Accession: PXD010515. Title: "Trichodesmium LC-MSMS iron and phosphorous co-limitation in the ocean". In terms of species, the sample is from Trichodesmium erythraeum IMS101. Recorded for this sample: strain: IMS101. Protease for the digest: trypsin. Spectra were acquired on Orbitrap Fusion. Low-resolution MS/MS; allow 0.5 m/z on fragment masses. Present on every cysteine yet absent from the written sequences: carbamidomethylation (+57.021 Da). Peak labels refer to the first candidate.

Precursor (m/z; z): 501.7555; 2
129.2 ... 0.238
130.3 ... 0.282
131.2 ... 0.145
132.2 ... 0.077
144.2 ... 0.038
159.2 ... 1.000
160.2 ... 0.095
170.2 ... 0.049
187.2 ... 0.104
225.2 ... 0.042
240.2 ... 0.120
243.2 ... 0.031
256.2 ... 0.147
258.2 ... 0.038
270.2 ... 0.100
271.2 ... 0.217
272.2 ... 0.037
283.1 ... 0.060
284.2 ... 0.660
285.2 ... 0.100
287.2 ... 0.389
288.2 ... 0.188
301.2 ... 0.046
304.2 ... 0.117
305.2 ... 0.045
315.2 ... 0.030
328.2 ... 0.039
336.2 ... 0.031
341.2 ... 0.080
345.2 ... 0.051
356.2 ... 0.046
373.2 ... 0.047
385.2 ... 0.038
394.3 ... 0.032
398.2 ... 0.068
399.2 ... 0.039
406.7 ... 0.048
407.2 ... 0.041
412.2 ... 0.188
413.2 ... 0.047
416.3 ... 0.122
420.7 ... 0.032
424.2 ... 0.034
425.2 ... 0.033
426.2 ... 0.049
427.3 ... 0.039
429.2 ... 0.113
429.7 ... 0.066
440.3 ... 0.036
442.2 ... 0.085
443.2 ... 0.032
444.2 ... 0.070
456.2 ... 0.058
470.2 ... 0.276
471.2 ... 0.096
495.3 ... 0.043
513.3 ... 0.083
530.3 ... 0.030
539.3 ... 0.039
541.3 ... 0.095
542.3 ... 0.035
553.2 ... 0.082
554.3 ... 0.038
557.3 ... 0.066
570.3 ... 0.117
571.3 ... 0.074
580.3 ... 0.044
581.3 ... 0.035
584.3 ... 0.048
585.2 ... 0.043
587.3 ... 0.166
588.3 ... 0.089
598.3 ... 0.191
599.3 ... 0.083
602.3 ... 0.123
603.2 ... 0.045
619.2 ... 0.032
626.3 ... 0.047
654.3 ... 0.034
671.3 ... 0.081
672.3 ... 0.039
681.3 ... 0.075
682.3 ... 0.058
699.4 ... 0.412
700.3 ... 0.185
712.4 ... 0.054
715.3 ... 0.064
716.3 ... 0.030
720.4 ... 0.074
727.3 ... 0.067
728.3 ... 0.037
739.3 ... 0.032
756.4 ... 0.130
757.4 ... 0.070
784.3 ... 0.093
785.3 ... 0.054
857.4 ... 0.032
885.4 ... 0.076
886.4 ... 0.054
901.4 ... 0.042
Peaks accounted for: 270.2 b3-H2O, 287.2 y2-NH3, 288.2 b3, 304.2 y2, 398.2 b4-H2O, 416.3 b4, 495.3 b5-H2O, 513.3 b5, 587.3 y4, 681.3 b6-H2O, 699.4 b6, 700.3 b6+i, 715.3 y5, 716.3 y5+i, 885.4 b7, 886.4 b7+i, 901.4 y7
Interpretation: TGEKPWWV
P(correct): 0.99
Not ruled out: none in contention
PTMs: none
Molecular formula: C49H67N11O12
Theoretical neutral mass: 1001.4971 Da
Share of listed intensity explained: 23%
Protein's organism: Trichodesmium erythraeum
Observed mass: 1001.496 Da
Residues whose order the peaks leave open: G2-E3